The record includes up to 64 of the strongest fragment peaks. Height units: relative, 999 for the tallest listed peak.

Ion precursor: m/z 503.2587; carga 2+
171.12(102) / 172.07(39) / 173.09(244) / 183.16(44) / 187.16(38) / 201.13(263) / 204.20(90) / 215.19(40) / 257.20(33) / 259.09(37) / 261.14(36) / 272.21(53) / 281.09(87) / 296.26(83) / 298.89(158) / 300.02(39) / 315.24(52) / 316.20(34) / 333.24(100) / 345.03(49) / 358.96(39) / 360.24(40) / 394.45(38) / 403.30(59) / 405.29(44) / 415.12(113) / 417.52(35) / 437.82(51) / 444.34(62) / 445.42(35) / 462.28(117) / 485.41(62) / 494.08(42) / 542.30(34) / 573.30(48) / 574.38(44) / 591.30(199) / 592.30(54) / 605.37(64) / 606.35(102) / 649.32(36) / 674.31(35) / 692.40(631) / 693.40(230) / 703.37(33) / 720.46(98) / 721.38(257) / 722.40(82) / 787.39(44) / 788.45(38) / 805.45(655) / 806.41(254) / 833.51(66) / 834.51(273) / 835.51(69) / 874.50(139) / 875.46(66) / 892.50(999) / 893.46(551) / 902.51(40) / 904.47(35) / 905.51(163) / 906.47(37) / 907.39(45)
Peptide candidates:
1) ISLTEEEGK [confident]
PTMs: none; Elemental formula: C42H72N10O18; Theoretical neutral mass: 1004.5026 Da; Precursor mass error: +0.2 ppm; Matched intensity: 64%; Backbone bonds with an ion: 7 of 8; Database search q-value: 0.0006; Observed mass: 1004.503 Da
Peak assignments: y2 +GK 204.20, y3 +E 333.24, y4 +E 462.28, y5 +E 591.30, y6 +T 692.40, y7 +L 805.45, y7++ 403.30, y8 +S 892.50, b2 +IS 201.13, y2-NH3 187.16, y3-H2O 315.24, y4-H2O 444.34, y5-H2O 573.30, y6-H2O 674.31, y7-H2O 787.39, y8-H2O 874.50, b2-H2O 183.16, b3-H2O 296.26, a2 173.09, y5 M+1 592.30, y6 M+1 693.40, y7 M+1 806.41, y8 M+1 893.46

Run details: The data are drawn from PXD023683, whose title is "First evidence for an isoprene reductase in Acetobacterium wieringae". Sample details: organism: enrichment culture (Acetobacterium wieringae and Comamonas sp.); material: cells; medium: H2/bicarbonate minimal medium; treatment: isoprene; time: 10 days. The enzyme used for digestion was trypsin. Spectra from Orbitrap Fusion Lumos, fragmentation method HCD. Fragment m/z values are accurate only to about 0.5.